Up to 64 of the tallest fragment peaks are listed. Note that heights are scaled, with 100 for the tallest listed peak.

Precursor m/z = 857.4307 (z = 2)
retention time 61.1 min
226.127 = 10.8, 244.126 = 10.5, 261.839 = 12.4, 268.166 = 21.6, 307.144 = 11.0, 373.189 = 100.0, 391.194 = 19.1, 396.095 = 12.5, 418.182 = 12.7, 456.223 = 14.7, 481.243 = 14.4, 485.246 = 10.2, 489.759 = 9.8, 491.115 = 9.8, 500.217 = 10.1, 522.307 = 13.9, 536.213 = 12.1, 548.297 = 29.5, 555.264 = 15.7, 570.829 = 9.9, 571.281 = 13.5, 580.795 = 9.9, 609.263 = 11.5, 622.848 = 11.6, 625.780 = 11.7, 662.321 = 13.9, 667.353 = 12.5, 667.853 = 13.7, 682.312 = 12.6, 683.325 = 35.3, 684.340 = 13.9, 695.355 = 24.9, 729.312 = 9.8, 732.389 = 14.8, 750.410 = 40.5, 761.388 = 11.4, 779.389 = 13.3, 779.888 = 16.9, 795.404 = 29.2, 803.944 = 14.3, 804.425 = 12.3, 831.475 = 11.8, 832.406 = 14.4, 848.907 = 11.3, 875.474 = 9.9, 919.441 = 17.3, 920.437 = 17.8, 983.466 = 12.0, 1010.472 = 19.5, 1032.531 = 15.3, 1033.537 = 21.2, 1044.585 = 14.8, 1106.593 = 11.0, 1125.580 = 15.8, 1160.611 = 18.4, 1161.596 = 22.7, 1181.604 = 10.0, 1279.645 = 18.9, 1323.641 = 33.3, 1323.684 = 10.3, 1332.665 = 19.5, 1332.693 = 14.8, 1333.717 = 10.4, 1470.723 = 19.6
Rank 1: (cam)-VSFYQLSHFLQC(cam)K
Match probability: 0.85
Alternatives: none of these, 0.15
Mods: carbamidomethylation on the N-terminus and carbamidomethylation on C12
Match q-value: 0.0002
Protein's organism: Homo sapiens
Neutral mass: 1712.847 Da
Peak identities:
m/z 307.144: y2 +C(cam)K
m/z 695.355: y5 +FLQ
m/z 832.406: y6 +H
m/z 919.441: y7 +S
m/z 1032.531: y8 +L
m/z 1160.611: y9 +Q
m/z 580.795: y9^2
m/z 1323.641: y10 +Y
m/z 662.321: y10^2
m/z 1470.723: y11 +F
m/z 779.389: y12^2 +S
m/z 244.126: b2 +(cam)-VS
m/z 391.194: b3 +F
m/z 682.312: b5 +YQ
m/z 795.404: b6 +L
m/z 1279.645: b10
m/z 418.182: y3-NH3
m/z 373.189: b3-H2O
m/z 848.907: p-NH3^2
m/z 485.246: internal LSHF
m/z 779.888: y12^2+i
m/z 920.437: y7+i

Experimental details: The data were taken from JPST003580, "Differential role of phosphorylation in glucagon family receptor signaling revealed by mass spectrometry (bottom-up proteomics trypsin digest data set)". The sample was prepared from Homo sapiens. Recorded for this sample: strain: FreeStyle 293-F; material: cells; treatment: vehicle (DMSO); time: 10 min. Proteolysis: trypsin.